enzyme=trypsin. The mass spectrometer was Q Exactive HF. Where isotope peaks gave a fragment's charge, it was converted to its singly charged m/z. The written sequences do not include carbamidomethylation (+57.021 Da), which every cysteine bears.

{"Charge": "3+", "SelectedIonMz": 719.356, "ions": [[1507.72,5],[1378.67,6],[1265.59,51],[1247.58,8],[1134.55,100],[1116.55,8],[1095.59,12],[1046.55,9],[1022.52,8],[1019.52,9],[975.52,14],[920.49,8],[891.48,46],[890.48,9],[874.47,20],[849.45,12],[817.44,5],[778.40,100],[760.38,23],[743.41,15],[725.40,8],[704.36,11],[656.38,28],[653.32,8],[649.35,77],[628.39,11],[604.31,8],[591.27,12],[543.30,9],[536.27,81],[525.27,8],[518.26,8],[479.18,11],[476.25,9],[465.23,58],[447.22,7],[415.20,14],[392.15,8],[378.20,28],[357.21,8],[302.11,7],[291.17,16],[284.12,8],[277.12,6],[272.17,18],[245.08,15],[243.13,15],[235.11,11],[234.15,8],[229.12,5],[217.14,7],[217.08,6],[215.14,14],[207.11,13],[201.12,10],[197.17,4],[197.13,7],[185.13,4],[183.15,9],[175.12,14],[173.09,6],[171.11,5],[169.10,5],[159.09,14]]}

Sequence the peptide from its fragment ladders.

The precursor ion at m/z 719.356 carries charge 3+, so its neutral mass is 2155.046 Da.

y series, reading in from the C-terminus, initial value water plus a proton (19.018):
y2 234.15: +215.13 = a gap that fits K + S (order open)
y3 291.17: +57.02 = G
y4 378.20: +87.03 = S
y5 465.23: +87.03 = S
y6 536.27: +71.04 = A
y7 649.35: +113.08 = L/I
y8 778.40: +129.05 = E
y9 891.48: +113.08 = L/I
y10 1022.52: +131.04 = M
Delta (MH+ - last y): 1133.53 = a gap, left open

b series, read from the N-terminus, starting from a proton (1.007):
b(n) 357.21: +356.20 = a gap, left open
b(n) 543.30: +186.09 = W
b(n) 656.38: +113.08 = L/I
b(n) 743.41: +87.03 = S
b(n) 890.48: +147.07 = F
b(n) 1019.52: +129.04 = E
b(n) 1134.55: +115.03 = D
b(n) 1265.59: +131.04 = M
b(n) 1378.67: +113.08 = L/I
b(n) 1507.72: +129.05 = E

Result: <gap 356.20>WLSFEDMLELASSG<gap 215.13>, incomplete where a mass is shown. Mass does not tell L from I, so L stands for either.

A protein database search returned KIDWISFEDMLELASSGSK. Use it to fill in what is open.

KID weighs 356.206, for the gap of 356.20.
SK weighs 215.127, for the gap of 215.13.
Whole peptide: calculated 2155.051 Da, measured 2155.046.

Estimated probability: 99%
Assigned peaks: imm(W) 159.09, internal LA 185.13, internal IS 201.12, internal SF-CO 207.11, internal LE-CO 215.14, internal ED-CO 217.08, internal ID 229.12, y2 234.15, internal SF 235.11, internal LE 243.13, internal ED 245.08, internal FE 277.12, y3 291.17, internal DW 302.11, b3 357.21, y4 378.20, internal FED 392.15, internal IDW 415.20, y5-H2O 447.22, y5 465.23, internal SFED 479.18, y6-H2O 518.26, y6 536.27, b4 543.30, a5 628.39, y7 649.35, b5 656.38, b6-H2O 725.40, b6 743.41, y8-H2O 760.38, y8 778.40, b7 890.48, y9 891.48, b8 1019.52, y10 1022.52, b9-H2O 1116.55, b9 1134.55, b10-H2O 1247.58, b10 1265.59, b11 1378.67, b12 1507.72